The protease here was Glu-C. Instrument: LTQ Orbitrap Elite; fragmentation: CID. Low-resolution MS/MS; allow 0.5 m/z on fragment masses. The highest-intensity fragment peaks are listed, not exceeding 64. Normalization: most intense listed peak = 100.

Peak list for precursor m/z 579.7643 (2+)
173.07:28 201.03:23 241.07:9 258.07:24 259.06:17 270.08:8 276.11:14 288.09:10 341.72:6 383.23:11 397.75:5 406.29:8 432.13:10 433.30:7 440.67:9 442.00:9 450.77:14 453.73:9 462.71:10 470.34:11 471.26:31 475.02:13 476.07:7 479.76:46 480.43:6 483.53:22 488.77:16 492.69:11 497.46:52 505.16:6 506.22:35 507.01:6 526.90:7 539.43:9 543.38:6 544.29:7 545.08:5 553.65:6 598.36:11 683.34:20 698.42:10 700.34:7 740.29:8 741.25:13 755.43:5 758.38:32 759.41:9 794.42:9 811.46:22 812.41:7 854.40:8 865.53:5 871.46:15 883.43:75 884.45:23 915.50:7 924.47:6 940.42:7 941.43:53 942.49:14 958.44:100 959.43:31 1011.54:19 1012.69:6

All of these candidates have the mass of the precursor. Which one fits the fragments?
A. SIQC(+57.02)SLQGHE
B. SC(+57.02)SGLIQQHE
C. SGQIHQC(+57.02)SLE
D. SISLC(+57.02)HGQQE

D fits best.

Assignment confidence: high
Fragment annotation: {"a2": 173.07, "b2": 201.03, "y2-H2O": 258.07, "b3-H2O": 270.08, "y2": 276.11, "b3": 288.09, "b4-H2O": 383.23, "y8^2": 479.76, "b9^2": 506.22, "b5-H2O": 543.38, "b5-NH3": 544.29, "y5": 598.36, "b6": 698.42, "y6-H2O": 740.29, "y6-NH3": 741.25, "b7": 755.43, "y6": 758.38, "y6+i": 759.41, "y7-NH3": 854.40, "b8-H2O": 865.53, "y7": 871.46, "b8": 883.43, "b8+i": 884.45, "y8-H2O": 940.42, "y8-NH3": 941.43, "y8-NH3+i": 942.49, "y8": 958.44, "y8+i": 959.43, "b9": 1011.54, "b9+i": 1012.69}